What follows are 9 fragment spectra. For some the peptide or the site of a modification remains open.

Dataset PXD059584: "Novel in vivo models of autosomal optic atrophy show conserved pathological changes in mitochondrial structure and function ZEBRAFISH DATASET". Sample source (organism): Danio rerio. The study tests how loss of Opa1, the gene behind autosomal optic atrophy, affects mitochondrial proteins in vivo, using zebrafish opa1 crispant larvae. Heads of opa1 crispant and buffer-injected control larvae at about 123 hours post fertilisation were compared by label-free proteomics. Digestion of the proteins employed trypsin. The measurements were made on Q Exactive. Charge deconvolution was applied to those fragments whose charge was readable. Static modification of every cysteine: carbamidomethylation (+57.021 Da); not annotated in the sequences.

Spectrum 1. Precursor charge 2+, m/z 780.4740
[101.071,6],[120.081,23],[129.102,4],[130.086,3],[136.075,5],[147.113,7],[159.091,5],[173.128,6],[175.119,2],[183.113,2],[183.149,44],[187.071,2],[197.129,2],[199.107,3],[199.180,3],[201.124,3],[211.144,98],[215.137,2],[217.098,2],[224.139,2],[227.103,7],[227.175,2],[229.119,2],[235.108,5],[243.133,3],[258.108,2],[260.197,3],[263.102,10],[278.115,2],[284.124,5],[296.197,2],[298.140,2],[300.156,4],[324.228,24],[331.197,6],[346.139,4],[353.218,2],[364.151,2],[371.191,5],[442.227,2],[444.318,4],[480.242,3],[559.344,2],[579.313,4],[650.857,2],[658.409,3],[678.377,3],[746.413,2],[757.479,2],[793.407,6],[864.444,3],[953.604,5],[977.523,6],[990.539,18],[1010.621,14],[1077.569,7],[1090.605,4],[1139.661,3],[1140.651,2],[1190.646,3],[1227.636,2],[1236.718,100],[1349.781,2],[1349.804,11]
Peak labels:
147.113  y1
260.197  y2
444.318  y4
559.344  y5
658.409  y6
757.479  y7
953.604  y9
1010.621  y10
1139.661  y11
1236.718  y12
1349.804  y13
211.144  b2
324.228  b3
129.102  y1-18
130.086  y1-17
183.149  a2
187.071  internal EG
197.129  internal PV
199.107  internal PE-28
199.180  internal LL-28
227.103  internal PE
227.175  internal LL
284.124  internal PEG
296.197  internal PVV
300.156  internal DAL
353.218  internal GPVV
480.242  internal PEGPV
579.313  internal PEGPVV
Hits:
1. PLLPEGPVVVDALLK	99%
Species: Danio rerio

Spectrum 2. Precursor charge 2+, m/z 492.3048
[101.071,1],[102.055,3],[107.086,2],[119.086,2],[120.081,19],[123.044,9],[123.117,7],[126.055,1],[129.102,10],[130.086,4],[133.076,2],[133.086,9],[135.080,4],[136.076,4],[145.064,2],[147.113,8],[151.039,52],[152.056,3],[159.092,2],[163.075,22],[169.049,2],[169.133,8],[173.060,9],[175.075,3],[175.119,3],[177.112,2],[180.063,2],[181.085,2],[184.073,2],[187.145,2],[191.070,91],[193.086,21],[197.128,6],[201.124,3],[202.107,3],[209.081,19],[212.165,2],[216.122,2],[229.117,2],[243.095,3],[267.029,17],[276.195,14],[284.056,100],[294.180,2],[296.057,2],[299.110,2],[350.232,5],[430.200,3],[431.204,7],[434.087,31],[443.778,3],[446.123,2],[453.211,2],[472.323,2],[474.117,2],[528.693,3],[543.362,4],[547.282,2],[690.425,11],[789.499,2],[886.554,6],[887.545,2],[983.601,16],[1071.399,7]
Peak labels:
175.119  y1
472.323  y4
543.362  y5
690.425  y6
789.499  y7
886.554  y8
443.778  y8(2+)
294.180  b3
983.601  precursor
120.081  imm(F)
Hits:
1. PPVFAIIAR	85%
2. other	15%

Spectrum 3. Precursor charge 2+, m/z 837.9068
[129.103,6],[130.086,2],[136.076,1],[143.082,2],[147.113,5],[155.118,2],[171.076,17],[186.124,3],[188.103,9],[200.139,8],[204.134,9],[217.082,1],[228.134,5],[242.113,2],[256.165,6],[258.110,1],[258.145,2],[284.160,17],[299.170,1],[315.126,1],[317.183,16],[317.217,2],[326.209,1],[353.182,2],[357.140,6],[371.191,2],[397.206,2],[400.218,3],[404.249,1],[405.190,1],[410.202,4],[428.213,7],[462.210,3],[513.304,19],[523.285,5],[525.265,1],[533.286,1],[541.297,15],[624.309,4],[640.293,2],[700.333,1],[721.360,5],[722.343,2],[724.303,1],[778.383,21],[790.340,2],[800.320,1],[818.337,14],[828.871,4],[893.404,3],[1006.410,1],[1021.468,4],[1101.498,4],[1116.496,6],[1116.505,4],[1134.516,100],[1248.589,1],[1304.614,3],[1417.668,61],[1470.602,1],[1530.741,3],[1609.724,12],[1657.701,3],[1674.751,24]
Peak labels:
147.113  y1
204.134  y2
317.183  y3
624.309  y6
721.360  y7
778.383  y8
893.404  y9
1021.468  y11
1134.516  y12
1304.614  y14
1417.668  y15
1530.741  y16
258.145  b3
371.191  b4
428.213  b5
541.297  b6
129.103  y1-18
130.086  y1-17
186.124  y2-18
299.170  y3-18
1116.505  y12-18
700.333  y15-18(2+)
353.182  b4-18
410.202  b5-18
523.285  b6-18
400.218  a5
513.304  a6
143.082  internal P(+15.99)G-28
171.076  internal P(+15.99)G
242.113  internal P(+15.99)GA
284.160  internal GLP(+15.99)
357.140  internal P(+15.99)GAD
397.206  internal P(+15.99)GLP(+15.99)
405.190  internal PP(+15.99)GH
525.265  internal P(+15.99)GLP(+15.99)GA
Hits:
1. SGLP(+15.99)GLP(+15.99)GADGPP(+15.99)GHP(+15.99)GK	70%
2. other	30%

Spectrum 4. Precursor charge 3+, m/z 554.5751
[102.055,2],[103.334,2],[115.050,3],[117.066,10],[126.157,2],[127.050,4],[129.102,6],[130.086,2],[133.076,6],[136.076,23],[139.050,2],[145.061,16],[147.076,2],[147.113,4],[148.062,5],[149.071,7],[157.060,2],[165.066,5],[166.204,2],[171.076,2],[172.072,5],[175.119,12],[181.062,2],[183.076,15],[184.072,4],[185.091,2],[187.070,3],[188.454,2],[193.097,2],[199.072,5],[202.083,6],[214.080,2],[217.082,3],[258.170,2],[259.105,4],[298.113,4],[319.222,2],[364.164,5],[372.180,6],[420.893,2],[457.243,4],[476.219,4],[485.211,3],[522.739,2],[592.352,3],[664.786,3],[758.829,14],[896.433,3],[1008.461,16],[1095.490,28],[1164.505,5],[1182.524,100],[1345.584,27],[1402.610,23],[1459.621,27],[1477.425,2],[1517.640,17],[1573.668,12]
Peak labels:
175.119  y1
476.219  y9(2+)
1008.461  y10
1095.490  y11
1182.524  y12
1345.584  y13
1402.610  y14
1459.621  y15
758.829  y16(2+)
1573.668  y17
145.061  b2
202.083  b3
259.105  b4
1164.505  y12-18
664.786  y13-17(2+)
127.050  b2-18
184.072  b3-18
298.113  b5-18
117.066  a2
115.050  internal GG
172.072  internal GGG
136.076  imm(Y)
Hits:
1. SGGGGYSSGGGGGYNRDR with an M+1 precursor	99%
Species: Danio rerio

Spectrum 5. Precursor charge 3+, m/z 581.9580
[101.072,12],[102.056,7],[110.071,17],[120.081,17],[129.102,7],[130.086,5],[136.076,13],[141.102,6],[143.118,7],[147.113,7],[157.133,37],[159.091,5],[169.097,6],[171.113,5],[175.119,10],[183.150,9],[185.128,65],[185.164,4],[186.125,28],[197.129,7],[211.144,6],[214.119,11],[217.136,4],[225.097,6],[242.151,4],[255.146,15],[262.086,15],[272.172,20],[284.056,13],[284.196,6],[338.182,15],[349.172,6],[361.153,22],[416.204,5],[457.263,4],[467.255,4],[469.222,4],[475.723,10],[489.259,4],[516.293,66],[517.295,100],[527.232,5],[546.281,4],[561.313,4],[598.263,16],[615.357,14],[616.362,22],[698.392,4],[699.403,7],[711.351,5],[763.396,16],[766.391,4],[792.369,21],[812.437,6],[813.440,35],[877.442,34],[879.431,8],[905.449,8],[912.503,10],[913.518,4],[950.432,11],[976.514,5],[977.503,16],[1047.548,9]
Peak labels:
147.113  y1
349.172  y3
792.369  y8
905.449  y9
225.097  b2
338.182  b3
469.222  b4
598.263  b5
711.351  b6
129.102  y1-18
130.086  y1-17
546.281  y5-17
101.072  imm(Q)
102.056  imm(E)
110.071  imm(H)
Hits:
1. SHLMEIQLN(+0.98)GGTISDK	85%
2. other	15%
Species: Danio rerio

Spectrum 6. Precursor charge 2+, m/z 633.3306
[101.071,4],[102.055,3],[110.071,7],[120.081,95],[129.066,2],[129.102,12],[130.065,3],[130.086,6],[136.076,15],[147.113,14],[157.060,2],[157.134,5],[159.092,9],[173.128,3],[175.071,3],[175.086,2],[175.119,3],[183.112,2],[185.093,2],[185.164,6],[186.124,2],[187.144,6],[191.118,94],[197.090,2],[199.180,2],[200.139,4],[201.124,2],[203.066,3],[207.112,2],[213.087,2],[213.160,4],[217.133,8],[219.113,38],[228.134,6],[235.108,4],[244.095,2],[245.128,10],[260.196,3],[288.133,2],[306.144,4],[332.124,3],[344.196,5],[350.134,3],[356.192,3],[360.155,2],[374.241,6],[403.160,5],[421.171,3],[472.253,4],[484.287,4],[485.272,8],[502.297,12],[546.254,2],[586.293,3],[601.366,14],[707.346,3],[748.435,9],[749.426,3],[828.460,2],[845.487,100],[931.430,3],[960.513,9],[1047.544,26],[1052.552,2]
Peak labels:
147.113  y1
260.196  y2
374.241  y3
502.297  y4
601.366  y5
748.435  y6
845.487  y7
960.513  y8
1047.544  y9
219.113  b2
306.144  b3
421.171  b4
129.102  y1-18
130.086  y1-17
484.287  y4-18
485.272  y4-17
828.460  y7-17
288.133  b3-18
403.160  b4-18
191.118  a2
175.071  internal SD-28
185.093  internal DP-28
200.139  internal VQ-28
203.066  internal SD
207.112  internal FS-28
213.087  internal DP
217.133  internal PF-28
228.134  internal VQ
235.108  internal FS
245.128  internal PF
332.124  internal FSD-18
344.196  internal PFV
350.134  internal FSD
356.192  internal QNL
360.155  internal DPF
472.253  internal PFVQ
101.071  imm(Q)
120.081  imm(F)
Hits:
1. AFSDPFVQNLK	99%
Species: Danio rerio

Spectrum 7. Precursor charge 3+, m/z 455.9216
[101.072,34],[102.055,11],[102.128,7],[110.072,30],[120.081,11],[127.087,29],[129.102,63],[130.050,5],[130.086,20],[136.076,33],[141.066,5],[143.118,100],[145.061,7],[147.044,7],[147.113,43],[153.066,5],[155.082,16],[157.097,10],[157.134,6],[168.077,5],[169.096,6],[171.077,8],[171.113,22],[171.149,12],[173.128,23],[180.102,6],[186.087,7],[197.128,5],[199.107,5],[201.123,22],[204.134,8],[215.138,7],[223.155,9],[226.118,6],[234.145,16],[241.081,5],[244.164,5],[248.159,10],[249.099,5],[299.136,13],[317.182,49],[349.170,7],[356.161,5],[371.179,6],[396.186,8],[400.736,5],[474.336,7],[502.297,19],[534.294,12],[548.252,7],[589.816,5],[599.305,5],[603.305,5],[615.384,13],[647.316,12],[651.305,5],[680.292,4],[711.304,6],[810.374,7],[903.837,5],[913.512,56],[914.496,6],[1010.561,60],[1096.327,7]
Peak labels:
147.113  y1
204.134  y2
317.182  y3
502.297  y5
615.384  y6
400.736  y8(2+)
913.512  y9
1010.561  y10
534.294  y11(2+)
171.113  b2
129.102  y1-18
130.086  y1-17
589.816  y12-17(2+)
143.118  a2
127.087  internal GP-28
155.082  internal GP
171.077  internal P(+15.99)G
186.087  internal QG
299.136  internal P(+15.99)GQ
396.186  internal QGPP(+15.99)
101.072  imm(Q)
Hits:
1. GIQGPP(+15.99)GQIGKP(+15.99)GK	75%
2. other	25%

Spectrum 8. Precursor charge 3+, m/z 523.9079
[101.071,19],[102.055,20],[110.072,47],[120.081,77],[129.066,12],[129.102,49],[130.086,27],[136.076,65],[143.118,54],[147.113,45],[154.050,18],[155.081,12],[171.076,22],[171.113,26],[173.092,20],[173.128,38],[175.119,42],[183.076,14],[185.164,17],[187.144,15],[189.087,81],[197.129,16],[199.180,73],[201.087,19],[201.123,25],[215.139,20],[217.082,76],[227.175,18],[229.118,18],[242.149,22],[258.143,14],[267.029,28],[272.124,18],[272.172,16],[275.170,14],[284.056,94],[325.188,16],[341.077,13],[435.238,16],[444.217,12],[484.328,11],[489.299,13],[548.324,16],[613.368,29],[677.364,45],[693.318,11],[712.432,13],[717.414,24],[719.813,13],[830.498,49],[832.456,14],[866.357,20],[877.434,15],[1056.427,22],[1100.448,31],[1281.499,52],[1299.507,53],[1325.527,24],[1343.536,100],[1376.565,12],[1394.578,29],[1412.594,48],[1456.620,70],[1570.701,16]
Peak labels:
175.119  y1
1100.448  y10
1343.536  y13
1456.620  y14
227.175  b2
866.357  b9
444.217  y4-18
1325.527  y13-18
719.813  y14-18(2+)
199.180  a2
242.149  internal LGA
102.055  imm(E)
Hits:
1. ILGADTGAELEETGR, carrying a calcium ion in place of two protons (+37.947 Da) at an undetermined site	30%
2. TAMEDDRMNSTVAK with an M+1 precursor	15%
3. other	55%
Another sequence also explains some of the peaks.

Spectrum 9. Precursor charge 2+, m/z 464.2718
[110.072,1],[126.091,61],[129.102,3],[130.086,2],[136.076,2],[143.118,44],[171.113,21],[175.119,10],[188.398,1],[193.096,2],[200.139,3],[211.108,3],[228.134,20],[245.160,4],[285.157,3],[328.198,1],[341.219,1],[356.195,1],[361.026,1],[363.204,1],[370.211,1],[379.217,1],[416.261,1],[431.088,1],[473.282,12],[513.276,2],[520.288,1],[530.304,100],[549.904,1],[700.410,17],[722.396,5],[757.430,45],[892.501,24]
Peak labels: no assignments
Hits: no reliable match